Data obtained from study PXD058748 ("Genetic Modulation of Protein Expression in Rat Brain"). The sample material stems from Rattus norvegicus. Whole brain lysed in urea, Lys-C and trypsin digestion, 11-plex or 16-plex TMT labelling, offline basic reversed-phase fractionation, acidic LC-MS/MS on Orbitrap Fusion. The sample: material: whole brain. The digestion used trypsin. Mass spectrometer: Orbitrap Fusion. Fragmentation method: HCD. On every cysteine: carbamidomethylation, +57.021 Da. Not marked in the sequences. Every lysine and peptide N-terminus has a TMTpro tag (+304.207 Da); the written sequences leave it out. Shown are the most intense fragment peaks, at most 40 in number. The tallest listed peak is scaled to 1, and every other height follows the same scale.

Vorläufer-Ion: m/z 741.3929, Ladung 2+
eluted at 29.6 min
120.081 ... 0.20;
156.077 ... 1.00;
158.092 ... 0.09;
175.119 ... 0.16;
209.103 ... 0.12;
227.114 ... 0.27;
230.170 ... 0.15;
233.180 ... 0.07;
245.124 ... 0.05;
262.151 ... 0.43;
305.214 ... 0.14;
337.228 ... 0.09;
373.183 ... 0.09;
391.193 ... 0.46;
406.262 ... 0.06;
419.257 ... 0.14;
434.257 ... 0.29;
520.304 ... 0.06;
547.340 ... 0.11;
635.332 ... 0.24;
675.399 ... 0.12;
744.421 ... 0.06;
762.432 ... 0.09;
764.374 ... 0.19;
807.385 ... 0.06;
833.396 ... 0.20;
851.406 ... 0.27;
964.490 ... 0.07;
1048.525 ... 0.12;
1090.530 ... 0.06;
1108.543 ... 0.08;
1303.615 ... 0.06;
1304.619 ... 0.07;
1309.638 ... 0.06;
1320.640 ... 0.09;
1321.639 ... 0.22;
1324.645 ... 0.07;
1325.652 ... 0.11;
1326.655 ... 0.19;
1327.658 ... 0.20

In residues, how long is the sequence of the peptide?
Its length is 10 residues.

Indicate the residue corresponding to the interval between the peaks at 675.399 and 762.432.
The gap comes to 87.033. The residue that fits is serine (S), residue mass 87.032.

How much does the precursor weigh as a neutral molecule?
1480.771 Da [(m/z − 1.00728) × 2].

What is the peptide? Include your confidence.
EIQSITDESR (prob. 99%)

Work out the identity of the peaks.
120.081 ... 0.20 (unassigned);
156.077 ... 1.00 (unassigned);
158.092 ... 0.09 (y1-NH3);
175.119 ... 0.16 (y1);
209.103 ... 0.12 (unassigned);
227.114 ... 0.27 (unassigned);
230.170 ... 0.15 (unassigned);
233.180 ... 0.07 (unassigned);
245.124 ... 0.05 (y2-NH3);
262.151 ... 0.43 (y2);
305.214 ... 0.14 (tag ion);
337.228 ... 0.09 (unassigned);
373.183 ... 0.09 (y3-H2O);
391.193 ... 0.46 (y3);
406.262 ... 0.06 (a1);
419.257 ... 0.14 (unassigned);
434.257 ... 0.29 (b1);
520.304 ... 0.06 (unassigned);
547.340 ... 0.11 (b2);
635.332 ... 0.24 (unassigned);
675.399 ... 0.12 (b3);
744.421 ... 0.06 (b4-H2O);
762.432 ... 0.09 (b4);
764.374 ... 0.19 (unassigned);
807.385 ... 0.06 (y7);
833.396 ... 0.20 (unassigned);
851.406 ... 0.27 (unassigned);
964.490 ... 0.07 (unassigned);
1048.525 ... 0.12 (y9);
1090.530 ... 0.06 (unassigned);
1108.543 ... 0.08 (unassigned);
1303.615 ... 0.06 (unassigned);
1304.619 ... 0.07 (unassigned);
1309.638 ... 0.06 (unassigned);
1320.640 ... 0.09 (unassigned);
1321.639 ... 0.22 (unassigned);
1324.645 ... 0.07 (unassigned);
1325.652 ... 0.11 (unassigned);
1326.655 ... 0.19 (unassigned);
1327.658 ... 0.20 (unassigned)

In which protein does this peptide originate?
Solute carrier family 12 member 5 (Slc12a5, Q63633), residues 952 to 961.

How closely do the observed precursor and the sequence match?
The calculated value is m/z 741.3920, and the resulting error is +1.3 ppm.

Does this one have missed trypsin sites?
None were missed.

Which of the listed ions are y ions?
y1, y2, y3, y7 and y9.